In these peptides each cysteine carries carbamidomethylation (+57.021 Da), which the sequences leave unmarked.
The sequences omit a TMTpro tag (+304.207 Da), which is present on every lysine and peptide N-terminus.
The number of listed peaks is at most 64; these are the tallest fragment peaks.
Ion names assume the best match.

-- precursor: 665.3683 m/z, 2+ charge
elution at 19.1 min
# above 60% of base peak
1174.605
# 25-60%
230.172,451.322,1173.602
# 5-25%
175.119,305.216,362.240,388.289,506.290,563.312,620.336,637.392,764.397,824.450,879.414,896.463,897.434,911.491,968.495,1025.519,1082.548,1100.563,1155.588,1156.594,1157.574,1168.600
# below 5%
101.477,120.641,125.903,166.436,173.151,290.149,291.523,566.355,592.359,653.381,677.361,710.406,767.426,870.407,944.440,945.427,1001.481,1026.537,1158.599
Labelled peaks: {"305.216": "whole tag", "362.240": "b1", "451.322": "y1", "506.290": "b3", "563.312": "b4", "566.355": "y2", "620.336": "b5", "653.381": "y3", "677.361": "b6", "710.406": "y4", "764.397": "b7", "767.426": "y5", "824.450": "y6", "879.414": "b8", "911.491": "y7", "968.495": "y8"}
Peptide: GGSGGGSDK
Confidence: secure, 99%
Molecular formula: C42[13C]14H94N12[15N]4O20
Mass error: +2.9 ppm
Share of listed intensity explained: 28%
Bond coverage: 8 of 8
Protein match: RNA-binding protein FXR2 (Fxr2, Q9WVR4)
Position in protein: 400-408
Taxon: Mus musculus
Precursor neutral mass: 1328.722 Da
Order not shown by the fragments: none

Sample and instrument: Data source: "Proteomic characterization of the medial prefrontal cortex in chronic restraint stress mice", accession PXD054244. The sample was sourced from Mus musculus. Sample conditions: material: medial prefrontal cortex. The protease here was trypsin. Acquired on Orbitrap Fusion Lumos.